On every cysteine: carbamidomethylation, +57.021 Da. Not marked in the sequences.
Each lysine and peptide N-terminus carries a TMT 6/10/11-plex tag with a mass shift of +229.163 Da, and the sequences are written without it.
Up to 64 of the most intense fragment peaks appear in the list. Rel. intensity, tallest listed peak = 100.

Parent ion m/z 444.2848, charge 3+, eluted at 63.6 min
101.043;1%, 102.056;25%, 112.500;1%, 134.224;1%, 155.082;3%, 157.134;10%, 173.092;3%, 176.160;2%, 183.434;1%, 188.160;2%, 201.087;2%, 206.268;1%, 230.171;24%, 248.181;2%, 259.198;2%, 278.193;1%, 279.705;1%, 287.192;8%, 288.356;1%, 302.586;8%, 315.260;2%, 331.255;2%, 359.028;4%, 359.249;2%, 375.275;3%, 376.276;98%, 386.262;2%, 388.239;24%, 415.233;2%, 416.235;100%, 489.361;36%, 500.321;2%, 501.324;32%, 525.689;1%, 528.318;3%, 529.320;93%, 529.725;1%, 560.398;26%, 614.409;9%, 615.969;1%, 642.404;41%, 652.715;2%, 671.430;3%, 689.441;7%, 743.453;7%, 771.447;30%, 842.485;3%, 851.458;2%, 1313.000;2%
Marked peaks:
ion	m/z
imm. E	102.056
int(EA-CO)	173.092
int(EA)	201.087
cleaved tag	230.171
a1	259.198
b1	287.192
y1-NH3	359.249
y1	376.276
a2	388.239
b2	416.235
y2	489.361
a3	501.324
b3	529.320
y3	560.398
a4	614.409
b4	642.404
y4-H2O	671.430
y4	689.441
a5	743.453
b5	771.447
b6	842.485
Top candidate: GELLEAIK
Assignment confidence: 0.99
Mods: only the fixed ones | Precursor error: +3.9 ppm | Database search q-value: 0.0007 | Protein match: Superoxide dismutase [Mn], mitochondrial (Sod2, P09671) | Location: 115-122

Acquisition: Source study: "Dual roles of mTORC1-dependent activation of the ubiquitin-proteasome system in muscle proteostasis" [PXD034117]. This sample is of Mus musculus origin. Conditions of this sample: material: skeletal muscle. Proteolytic enzyme: trypsin. Mass spectrometer: Q Exactive HF.